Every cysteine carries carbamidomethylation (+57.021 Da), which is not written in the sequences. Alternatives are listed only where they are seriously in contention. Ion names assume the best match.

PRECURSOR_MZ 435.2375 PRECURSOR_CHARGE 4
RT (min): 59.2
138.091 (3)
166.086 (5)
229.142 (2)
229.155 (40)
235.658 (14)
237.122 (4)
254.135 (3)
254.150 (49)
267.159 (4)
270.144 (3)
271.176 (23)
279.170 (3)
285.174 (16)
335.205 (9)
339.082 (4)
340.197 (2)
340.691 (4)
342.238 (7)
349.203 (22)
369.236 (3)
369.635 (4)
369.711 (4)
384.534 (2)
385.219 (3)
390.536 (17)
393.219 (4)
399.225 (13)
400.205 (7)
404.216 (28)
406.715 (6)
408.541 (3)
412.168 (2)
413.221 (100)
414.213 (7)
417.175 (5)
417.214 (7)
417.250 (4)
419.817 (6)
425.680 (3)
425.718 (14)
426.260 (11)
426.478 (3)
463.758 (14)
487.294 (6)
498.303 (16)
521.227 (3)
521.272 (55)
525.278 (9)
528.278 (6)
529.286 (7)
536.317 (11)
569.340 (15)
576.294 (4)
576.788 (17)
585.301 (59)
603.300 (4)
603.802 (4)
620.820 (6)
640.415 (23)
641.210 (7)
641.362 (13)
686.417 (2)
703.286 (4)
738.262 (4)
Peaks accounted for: 166.086 [y1], 285.174 [b5++], 340.197 [b6-H2O++], 340.691 [b6-NH3++], 349.203 [b6++], 385.219 [b3], 390.536 [y9+++], 406.715 [b7++], 414.213 [y10+++], 463.758 [y7++], 498.303 [b4], 521.272 [y8++], 569.340 [b5], 576.294 [y9-H2O++], 576.788 [y9-NH3++], 585.301 [y9++], 620.820 [y10++]
Top hit: VREIAQDFKTDLRF [0.90]
Modified residues: none | Calculated mass: 1736.9210 Da | Explained intensity: 35% | Bonds covered: 6 of 13 | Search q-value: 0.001 | Measured neutral mass: 1736.921 Da | Order not fixed by the main ion series: V1-E3, F8-R13

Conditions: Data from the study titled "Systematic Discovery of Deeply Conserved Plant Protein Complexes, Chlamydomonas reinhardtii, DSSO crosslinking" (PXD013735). The sample is from Chlamydomonas reinhardtii. Sample conditions: run type: fraction series; strain: UTEX 90; material: whole-cell native extract; treatment: DSSO crosslinking (0.5 mM, 1 hour); extract: size exclusion chromatography fraction of native extract; fraction: SEC fraction 14. Digestion enzyme: chymotrypsin. The peptide ions were fragmented by CID; the mass spectrometer was Orbitrap Fusion Lumos.